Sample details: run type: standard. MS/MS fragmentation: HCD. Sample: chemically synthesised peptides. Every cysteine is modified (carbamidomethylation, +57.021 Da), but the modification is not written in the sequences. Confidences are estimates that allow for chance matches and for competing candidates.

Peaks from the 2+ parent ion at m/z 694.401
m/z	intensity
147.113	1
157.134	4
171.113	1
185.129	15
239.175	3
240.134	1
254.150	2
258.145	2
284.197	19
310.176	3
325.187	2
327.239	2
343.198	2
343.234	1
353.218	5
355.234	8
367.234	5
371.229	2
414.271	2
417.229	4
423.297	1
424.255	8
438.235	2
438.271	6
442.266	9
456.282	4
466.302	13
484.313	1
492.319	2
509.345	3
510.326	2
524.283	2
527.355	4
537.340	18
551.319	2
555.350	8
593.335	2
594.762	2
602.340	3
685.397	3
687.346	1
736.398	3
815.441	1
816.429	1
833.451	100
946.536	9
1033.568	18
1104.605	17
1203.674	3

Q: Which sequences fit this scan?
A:
  ALVASLPGQLQYK (99%)

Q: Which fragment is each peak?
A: y1 147.113; y2 310.176; y3 438.235; y4 551.319; y6 736.398; y7 833.451; y7^2 417.229; y8 946.536; y9 1033.568; y10 1104.605; y11 1203.674; y11^2 602.340; b2 185.129; b3 284.197; b4 355.234; b5 442.266; b6 555.350; y7-NH3 816.429; y11-H2O^2 593.335; b5-H2O 424.255; b6-H2O 537.340; a2 157.134; a4 327.239; a5 414.271; a6 527.355; p-H2O^2 685.397; int VA 171.113; int VAS-H2O 240.134; int VAS 258.145; int LVAS 371.229; int PGQLQ 524.283; int PGQLQY 687.346

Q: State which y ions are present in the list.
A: y1, y2, y3, y4, y6, y7, y8, y9, y10 and y11.

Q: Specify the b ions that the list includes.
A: b2, b3, b4, b5 and b6.

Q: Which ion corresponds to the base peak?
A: m/z 833.451 = y7; the last 7 residues (PGQLQYK), charge 1+.